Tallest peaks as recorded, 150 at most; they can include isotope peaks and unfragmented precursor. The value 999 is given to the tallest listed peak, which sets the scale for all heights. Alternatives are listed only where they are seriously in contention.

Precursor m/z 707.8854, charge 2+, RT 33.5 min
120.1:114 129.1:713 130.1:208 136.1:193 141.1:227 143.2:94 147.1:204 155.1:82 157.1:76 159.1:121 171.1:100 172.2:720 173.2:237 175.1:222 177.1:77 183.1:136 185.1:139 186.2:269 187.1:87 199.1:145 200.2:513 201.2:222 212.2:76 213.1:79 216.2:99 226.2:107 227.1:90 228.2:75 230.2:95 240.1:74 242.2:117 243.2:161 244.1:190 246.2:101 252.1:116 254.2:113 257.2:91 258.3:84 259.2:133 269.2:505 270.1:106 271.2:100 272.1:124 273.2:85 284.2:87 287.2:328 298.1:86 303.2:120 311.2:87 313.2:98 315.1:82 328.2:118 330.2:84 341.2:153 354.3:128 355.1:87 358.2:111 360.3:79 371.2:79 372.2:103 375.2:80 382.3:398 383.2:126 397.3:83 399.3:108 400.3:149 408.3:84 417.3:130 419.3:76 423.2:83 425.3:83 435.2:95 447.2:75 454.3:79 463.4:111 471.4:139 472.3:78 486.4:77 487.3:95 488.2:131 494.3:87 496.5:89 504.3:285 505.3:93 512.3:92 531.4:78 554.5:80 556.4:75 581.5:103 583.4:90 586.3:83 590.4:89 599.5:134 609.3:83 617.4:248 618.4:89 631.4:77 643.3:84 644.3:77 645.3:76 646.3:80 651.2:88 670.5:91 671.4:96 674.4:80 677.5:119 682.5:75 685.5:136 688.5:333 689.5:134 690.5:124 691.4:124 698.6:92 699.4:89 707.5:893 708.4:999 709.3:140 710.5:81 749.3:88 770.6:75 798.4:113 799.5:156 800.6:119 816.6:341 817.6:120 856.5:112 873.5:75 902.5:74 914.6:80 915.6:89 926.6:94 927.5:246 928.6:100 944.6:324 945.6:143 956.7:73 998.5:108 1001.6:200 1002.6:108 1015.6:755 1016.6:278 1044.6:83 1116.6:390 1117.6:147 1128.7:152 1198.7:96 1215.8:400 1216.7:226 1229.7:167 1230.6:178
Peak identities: y(1) 147.1, y(2) 246.2, y(3) 303.2, y(4) 417.3, y(5) 504.3, y(6) 617.4, y(7) 688.5, y(8) 816.6, y(9) 944.6, y(10) 1015.6, y(11) 1128.7, y(12) 1215.8, b(1) 129.1, b(2) 200.2, b(3) 287.2, b(4) 400.3, b(5) 471.4, b(8) 798.4, y(4)-H2O 399.3, y(5)-H2O 486.4, y(7)-H2O 670.5, b(3)-H2O 269.2, b(4)-H2O 382.3, a(2) 172.2, a(3) 259.2, b(4)-H2O isotope 383.2, y(5) isotope 505.3, y(6) isotope 618.4, y(7) isotope 689.5, y(8) isotope 817.6, y(9) isotope 945.6, y(10) isotope 1016.6, y(12) isotope 1216.7
Possible identities:
1. (+57.02)-AASIAQQALSNGVK, 75%
2. anything else, 25%
Precursor neutral mass: 1413.756 Da

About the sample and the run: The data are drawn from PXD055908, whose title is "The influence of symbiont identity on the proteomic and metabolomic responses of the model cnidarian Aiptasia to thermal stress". The sample was obtained from Exaiptasia diaphana. Experimental condition: material: host tissue fraction (symbionts removed). Proteolysis was carried out with trypsin. The measurements used Orbitrap Fusion Lumos as the mass spectrometer and HCD for fragmentation. Low-resolution MS/MS; allow 0.5 m/z on fragment masses.